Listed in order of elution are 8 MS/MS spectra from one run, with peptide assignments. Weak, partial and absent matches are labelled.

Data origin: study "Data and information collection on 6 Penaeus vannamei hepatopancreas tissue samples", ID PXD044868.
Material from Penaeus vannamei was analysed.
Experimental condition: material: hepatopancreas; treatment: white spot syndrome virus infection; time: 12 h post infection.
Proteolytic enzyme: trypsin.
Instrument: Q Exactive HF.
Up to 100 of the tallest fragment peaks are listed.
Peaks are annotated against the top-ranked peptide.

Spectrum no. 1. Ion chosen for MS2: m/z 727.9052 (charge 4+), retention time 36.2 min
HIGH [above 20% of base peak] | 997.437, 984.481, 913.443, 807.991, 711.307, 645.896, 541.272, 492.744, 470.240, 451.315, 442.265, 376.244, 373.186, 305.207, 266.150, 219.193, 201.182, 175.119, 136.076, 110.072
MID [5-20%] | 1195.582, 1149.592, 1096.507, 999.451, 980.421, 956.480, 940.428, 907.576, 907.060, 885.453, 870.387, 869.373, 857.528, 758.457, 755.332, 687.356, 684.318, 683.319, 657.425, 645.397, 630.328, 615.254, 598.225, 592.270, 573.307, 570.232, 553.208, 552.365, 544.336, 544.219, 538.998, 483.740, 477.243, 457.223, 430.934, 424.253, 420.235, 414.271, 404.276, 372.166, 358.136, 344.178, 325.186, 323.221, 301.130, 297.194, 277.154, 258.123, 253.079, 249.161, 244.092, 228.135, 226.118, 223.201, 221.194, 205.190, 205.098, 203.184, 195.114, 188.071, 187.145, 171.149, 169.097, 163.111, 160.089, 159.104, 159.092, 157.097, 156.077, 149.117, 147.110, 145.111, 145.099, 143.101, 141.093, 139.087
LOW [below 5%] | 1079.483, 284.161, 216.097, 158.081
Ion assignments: 175.119 (y1 +R) | 477.243 (y4 +SNT) | 592.270 (y5 +D) | 755.332 (y6 +Y) | 869.373 (y7 +N) | 940.428 (y8 +A) | 997.437 (y9 +G) | 1096.507 (y10 +V) | 1195.582 (y11 +V) | 376.244 (b1 +[+304.2054]-A) | 544.336 (b3 +PA) | 657.425 (b4 +I) | 645.896 (b7++ +SNK[+304.2054]) | 758.457 (b10++ +PGA) | 807.991 (b11++ +V) | 857.528 (b12++ +V) | 907.060 (b13++ +V) | 373.186 (y3-NH3) | 980.421 (y9-NH3) | 1079.483 (y10-NH3) | 226.118 (int PGA) | 228.135 (int GAV) | 325.186 (int PGAV) | 424.253 (int PGAVV) | 136.076 (immonium Y)
Sequence: [+304.2054]-APAISNK[+304.2054]PGAVVVVGANYDSNTR (confidence 99%)

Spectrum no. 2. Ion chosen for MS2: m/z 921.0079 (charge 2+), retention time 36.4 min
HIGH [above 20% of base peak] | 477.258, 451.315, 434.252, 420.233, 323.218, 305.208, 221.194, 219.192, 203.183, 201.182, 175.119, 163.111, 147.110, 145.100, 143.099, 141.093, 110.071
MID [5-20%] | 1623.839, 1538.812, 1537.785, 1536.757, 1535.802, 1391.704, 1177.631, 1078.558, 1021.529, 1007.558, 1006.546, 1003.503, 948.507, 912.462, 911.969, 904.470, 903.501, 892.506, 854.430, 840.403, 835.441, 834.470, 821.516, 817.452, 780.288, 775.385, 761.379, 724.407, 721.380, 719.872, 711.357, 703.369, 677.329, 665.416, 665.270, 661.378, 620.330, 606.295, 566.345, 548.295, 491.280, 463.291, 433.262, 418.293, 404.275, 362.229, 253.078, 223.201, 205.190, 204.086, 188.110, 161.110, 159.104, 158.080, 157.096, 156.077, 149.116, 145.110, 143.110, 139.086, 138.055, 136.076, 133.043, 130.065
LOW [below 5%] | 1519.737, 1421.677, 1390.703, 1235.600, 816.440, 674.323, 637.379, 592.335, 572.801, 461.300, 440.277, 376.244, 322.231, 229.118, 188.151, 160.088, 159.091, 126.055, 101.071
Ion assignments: 451.315 (y1 +K[+304.2054]) | 566.345 (y2 +D) | 637.379 (y3 +A) | 724.407 (y4 +S) | 892.506 (y6 +PA) | 1006.546 (y7 +N) | 434.252 (b1 +[+304.2054]-E) | 620.330 (b2 +W) | 721.380 (b3 +T) | 834.470 (b4 +I) | 948.507 (b5 +N) | 703.369 (b3-H2O) | 816.440 (b4-H2O) | 592.335 (a2) | 159.091 (immonium W)
Sequence: [+304.2054]-EWTINPASADK[+304.2054] isolated at M+1 (confidence 99%)

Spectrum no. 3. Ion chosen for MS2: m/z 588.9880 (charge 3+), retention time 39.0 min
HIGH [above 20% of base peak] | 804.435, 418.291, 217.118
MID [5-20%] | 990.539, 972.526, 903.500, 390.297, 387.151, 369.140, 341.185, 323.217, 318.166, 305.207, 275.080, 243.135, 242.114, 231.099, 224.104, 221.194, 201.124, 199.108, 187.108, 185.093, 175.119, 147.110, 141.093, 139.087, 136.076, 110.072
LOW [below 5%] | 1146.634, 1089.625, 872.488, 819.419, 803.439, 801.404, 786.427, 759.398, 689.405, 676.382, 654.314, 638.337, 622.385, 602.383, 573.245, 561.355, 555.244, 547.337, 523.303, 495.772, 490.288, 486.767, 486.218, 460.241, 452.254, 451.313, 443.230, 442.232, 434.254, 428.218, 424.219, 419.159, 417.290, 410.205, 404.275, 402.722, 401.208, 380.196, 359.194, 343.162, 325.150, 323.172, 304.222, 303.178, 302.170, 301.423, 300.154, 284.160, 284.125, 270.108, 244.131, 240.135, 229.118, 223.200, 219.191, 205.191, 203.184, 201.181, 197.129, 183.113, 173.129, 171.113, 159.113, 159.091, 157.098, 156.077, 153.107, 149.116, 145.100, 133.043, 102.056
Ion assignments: 217.118 (y2 +PT) | 318.166 (y3 +T) | 418.291 (b1 +[+304.2054]-L) | 602.383 (b3 +PS) | 689.405 (b4 +S) | 804.435 (b5 +D) | 903.500 (b6 +V) | 990.539 (b7 +S) | 1089.625 (b8 +V) | 1146.634 (b9 +G) | 102.056 (y1-H2O) | 199.108 (y2-H2O) | 300.154 (y3-H2O) | 786.427 (b5-H2O) | 972.526 (b7-H2O) | 390.297 (a1) | 157.098 (int VG) | 159.113 (int VS-CO) | 173.129 (int TV-CO) | 183.113 (int TV-H2O) | 185.093 (int PS) | 187.108 (int VS) | 201.124 (int TV) | 244.131 (int SVG) | 284.160 (int TTV-H2O) | 302.170 (int TTV) | 359.194 (int VGTT) | 387.151 (int PSSD) | 486.218 (int PSSDV)
Sequence: [+304.2054]-LPSSDVSVGTTVTPT (confidence 99%)

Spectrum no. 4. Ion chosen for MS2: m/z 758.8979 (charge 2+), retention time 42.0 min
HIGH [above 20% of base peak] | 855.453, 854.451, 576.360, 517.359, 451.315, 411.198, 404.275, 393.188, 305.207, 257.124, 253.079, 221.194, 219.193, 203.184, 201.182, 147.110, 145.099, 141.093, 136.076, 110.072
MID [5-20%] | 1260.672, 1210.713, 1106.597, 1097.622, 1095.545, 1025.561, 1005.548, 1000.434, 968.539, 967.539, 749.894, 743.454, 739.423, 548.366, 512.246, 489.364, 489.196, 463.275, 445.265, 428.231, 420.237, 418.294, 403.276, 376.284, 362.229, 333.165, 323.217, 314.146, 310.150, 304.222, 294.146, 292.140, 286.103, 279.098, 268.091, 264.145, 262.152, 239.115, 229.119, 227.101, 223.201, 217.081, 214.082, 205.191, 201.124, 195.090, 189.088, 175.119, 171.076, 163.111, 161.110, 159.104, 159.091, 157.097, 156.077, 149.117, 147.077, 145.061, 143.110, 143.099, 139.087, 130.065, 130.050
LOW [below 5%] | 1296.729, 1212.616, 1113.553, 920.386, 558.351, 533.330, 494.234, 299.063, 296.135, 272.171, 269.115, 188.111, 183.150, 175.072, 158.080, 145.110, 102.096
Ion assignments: 257.124 (y2 +HT) | 314.146 (y3 +G) | 411.198 (y4 +P) | 512.246 (y5 +T) | 1000.434 (y9) | 404.275 (b1 +[+304.2054]-V) | 517.359 (b2 +L) | 743.454 (b4 +PE) | 1005.548 (b6 +FD) | 1106.597 (b7 +T) | 1260.672 (b9 +PG) | 239.115 (y2-H2O) | 296.135 (y3-H2O) | 393.188 (y4-H2O) | 494.234 (y5-H2O) | 376.284 (a1) | 489.364 (a2) | 749.894 (precursor-H2O++) | 292.140 (int PGH) | 489.196 (int PEFD) | 110.072 (immonium H)
Sequence: [+304.2054]-VLPEFDTPGHT (confidence 99%)

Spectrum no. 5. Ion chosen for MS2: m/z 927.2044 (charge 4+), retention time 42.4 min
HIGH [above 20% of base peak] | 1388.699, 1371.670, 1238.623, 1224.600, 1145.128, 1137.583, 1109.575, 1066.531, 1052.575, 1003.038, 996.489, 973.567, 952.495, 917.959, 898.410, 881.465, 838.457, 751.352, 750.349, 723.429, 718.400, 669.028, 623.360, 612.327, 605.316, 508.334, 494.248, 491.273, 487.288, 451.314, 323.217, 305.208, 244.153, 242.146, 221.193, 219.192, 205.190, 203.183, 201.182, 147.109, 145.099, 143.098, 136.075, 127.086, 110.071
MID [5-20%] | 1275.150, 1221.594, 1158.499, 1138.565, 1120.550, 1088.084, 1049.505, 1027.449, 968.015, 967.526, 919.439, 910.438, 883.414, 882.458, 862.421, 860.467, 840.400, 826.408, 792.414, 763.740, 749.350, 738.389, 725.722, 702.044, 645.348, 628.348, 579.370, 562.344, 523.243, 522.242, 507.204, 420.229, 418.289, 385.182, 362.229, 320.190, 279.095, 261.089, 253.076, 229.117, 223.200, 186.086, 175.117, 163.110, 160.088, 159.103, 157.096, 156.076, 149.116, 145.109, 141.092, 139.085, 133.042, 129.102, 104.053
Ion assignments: 451.314 (y1 +K[+304.2054]) | 508.334 (y2 +G) | 973.567 (b6) | 487.288 (b6++) | 628.348 (b9++ +PQG) | 860.467 (b13++) | 612.327 (b14+++ +D) | 967.526 (b15++ +V) | 645.348 (b15+++) | 1003.038 (b16++ +A) | 669.028 (b16+++) | 1052.575 (b17++ +V) | 702.044 (b17+++) | 1088.084 (b18++ +A) | 725.722 (b18+++) | 1145.128 (b19++ +N) | 763.740 (b19+++) | 1275.150 (b21++ +ME) | 104.053 (immonium M) | 110.071 (immonium H) | 133.042 (immonium C(cam)) | 305.208 (tag ion)
Sequence: [+304.2054]-RGNVLEPQGIVHDDVAVANMEMEC[+57.0215]DNGK[+304.2054] (confidence 60%)

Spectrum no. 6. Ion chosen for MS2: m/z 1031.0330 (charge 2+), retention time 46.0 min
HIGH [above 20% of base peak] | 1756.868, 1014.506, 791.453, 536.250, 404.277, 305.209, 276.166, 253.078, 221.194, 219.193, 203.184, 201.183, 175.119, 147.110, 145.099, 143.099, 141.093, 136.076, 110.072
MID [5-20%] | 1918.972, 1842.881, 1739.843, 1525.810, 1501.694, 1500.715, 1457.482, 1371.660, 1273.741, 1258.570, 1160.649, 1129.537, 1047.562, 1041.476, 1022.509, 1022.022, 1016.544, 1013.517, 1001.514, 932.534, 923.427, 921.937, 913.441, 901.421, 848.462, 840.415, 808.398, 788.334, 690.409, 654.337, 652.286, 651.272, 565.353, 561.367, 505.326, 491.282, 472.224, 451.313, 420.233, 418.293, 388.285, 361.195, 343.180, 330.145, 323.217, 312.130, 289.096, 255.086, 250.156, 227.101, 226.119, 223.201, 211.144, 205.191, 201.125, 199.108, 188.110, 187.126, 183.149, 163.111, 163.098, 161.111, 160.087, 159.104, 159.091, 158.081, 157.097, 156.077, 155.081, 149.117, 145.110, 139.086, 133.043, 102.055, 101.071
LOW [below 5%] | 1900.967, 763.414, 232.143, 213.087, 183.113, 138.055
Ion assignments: 175.119 (y1 +R) | 276.166 (y2 +T) | 536.250 (y4 +ME) | 651.272 (y5 +D) | 788.334 (y6 +H) | 901.421 (y7 +L) | 1014.506 (y8 +I) | 1129.537 (y9 +D) | 1258.570 (y10 +E) | 1371.660 (y11 +L) | 1500.715 (y12 +E) | 561.367 (b2 +K[+304.2054]Q) | 690.409 (b3 +E) | 932.534 (b5 +LE) | 1047.562 (b6 +D) | 1160.649 (b7 +I) | 1273.741 (b8 +L) | 1525.810 (b10 +HD) | 763.414 (b10++) | 1022.022 (precursor-H2O++) | 1022.509 (precursor-NH3++) | 101.071 (immonium Q) | 102.055 (immonium E) | 110.072 (immonium H)
Sequence: K[+304.2054]QELEDILHDMETR (confidence 60%); else [+304.2054]-KQELEDILHDMETR (confidence 40%)
Too few site-determining ions to place the modification firmly.

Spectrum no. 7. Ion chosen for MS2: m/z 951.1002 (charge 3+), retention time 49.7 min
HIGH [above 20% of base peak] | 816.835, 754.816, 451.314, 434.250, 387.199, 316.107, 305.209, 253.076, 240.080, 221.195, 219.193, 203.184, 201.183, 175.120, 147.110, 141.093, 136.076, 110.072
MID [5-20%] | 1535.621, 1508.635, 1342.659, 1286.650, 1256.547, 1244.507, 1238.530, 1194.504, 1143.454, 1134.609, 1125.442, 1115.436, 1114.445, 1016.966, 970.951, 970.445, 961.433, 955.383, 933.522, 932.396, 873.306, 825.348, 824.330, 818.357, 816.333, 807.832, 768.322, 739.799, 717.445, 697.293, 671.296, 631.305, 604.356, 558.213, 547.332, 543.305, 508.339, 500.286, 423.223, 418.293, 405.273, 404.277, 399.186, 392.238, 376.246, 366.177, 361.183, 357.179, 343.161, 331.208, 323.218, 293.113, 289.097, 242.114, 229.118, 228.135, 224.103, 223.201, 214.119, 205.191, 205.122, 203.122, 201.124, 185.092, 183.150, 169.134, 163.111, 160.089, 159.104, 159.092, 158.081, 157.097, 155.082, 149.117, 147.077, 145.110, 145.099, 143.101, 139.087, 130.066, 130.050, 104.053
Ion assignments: 316.107 (y2 +HC[+57.0215]) | 558.213 (y4 +NQ) | 671.296 (y5 +I) | 818.357 (y6 +F) | 932.396 (y7 +N) | 1342.659 (y11) | 434.250 (b1 +[+304.2054]-E) | 824.330 (b4 +C[+57.0215]DD) | 955.383 (b5 +M) | 1143.454 (b7 +TS) | 1256.547 (b8 +I) | 697.293 (b9++ +H) | 1508.635 (b10 +D) | 754.816 (b10++) | 1016.966 (b15++) | 1125.442 (b7-H2O) | 1238.530 (b8-H2O) | 366.177 (int IHD) | 104.053 (immonium M) | 110.072 (immonium H)
Sequence: [+304.2054]-EC[+57.0215]DDMTSIHDPSLINFINQHC[+57.0215] isolated at M+1 (confidence 99%)

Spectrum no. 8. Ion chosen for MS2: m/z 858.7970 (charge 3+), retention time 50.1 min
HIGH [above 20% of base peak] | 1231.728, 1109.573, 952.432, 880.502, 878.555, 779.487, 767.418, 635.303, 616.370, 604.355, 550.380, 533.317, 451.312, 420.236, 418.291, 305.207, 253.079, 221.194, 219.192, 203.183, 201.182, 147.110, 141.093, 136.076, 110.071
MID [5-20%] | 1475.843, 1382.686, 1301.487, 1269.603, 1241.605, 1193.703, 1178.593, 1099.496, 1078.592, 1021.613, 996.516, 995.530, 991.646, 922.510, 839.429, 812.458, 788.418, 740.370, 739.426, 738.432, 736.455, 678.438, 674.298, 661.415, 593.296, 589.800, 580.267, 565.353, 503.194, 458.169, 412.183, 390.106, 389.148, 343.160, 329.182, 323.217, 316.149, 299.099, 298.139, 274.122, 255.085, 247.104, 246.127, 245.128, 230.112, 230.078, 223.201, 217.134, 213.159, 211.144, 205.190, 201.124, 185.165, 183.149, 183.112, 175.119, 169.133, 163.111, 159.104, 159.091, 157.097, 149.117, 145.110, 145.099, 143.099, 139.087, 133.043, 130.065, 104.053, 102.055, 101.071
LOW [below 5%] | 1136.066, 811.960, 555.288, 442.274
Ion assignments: 451.312 (y1 +K[+304.2054]) | 550.380 (y2 +V) | 678.438 (y3 +Q) | 779.487 (y4 +T) | 878.555 (y5 +V) | 991.646 (y6 +L) | 418.291 (b1 +[+304.2054]-L) | 533.317 (b2 +D) | 604.355 (b3 +A) | 767.418 (b4 +Y) | 880.502 (b5 +I) | 995.530 (b6 +N[+0.9840]) | 1109.573 (b7 +N) | 1269.603 (b8 +C[+57.0215]) | 1382.686 (b9 +L) | 661.415 (y3-NH3) | 839.429 (y12-NH3++) | 739.426 (a4) | 1241.605 (a8) | 329.182 (int VTQ) | 343.160 (int IN[+0.9840]N) | 390.106 (int N[+0.9840]NC[+57.0215]) | 101.071 (immonium Q) | 133.043 (immonium C(cam)) | 136.076 (immonium Y)
Sequence: [+304.2054]-LDAYIN[+0.9840]NC[+57.0215]LNSLVTQVK[+304.2054] (confidence 85%)